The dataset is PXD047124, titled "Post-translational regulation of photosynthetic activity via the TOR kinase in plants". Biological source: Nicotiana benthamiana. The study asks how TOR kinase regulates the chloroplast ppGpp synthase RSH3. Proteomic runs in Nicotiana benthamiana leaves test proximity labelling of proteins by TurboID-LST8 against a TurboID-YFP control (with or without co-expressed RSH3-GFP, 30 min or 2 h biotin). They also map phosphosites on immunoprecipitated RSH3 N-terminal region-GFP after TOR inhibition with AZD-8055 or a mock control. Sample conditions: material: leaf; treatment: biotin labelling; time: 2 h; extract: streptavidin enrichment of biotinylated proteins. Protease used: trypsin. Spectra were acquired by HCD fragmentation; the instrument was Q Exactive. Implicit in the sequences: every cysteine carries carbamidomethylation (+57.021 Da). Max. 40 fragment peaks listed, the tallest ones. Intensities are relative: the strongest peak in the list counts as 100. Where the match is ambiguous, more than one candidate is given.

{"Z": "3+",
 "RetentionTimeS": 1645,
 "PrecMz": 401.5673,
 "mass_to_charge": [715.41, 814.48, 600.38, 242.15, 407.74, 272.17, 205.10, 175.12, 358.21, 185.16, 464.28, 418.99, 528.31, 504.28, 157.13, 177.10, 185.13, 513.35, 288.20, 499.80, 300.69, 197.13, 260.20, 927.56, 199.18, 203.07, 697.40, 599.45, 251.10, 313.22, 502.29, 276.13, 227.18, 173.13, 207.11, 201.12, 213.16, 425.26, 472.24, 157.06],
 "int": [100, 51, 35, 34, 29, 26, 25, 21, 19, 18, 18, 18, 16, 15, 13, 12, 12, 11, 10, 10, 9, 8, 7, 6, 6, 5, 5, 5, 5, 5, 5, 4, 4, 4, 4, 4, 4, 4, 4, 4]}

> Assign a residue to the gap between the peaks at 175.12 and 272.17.
Gap: 97.05 | Match: proline (P) | Residue mass: 97.05

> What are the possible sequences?
FGALVDSLKPR (0.99)

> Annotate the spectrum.
175.12 [y1], 272.17 [y2], 513.35 [y4], 600.38 [y5], 300.69 [y5^2+], 715.41 [y6], 358.21 [y6^2+], 814.48 [y7], 407.74 [y7^2+], 927.56 [y8], 464.28 [y8^2+], 499.80 [y9^2+], 528.31 [y10^2+], 205.10 [b2], 276.13 [b3], 697.40 [y6-H2O], 177.10 [a2], 157.13 [internal-AL-CO], 173.13 [internal-SL-CO], 185.13 [internal-AL], 185.16 [internal-LV-CO], 201.12 [internal-SL], 203.07 [internal-DS], 213.16 [internal-LV], 242.15 [internal-GAL]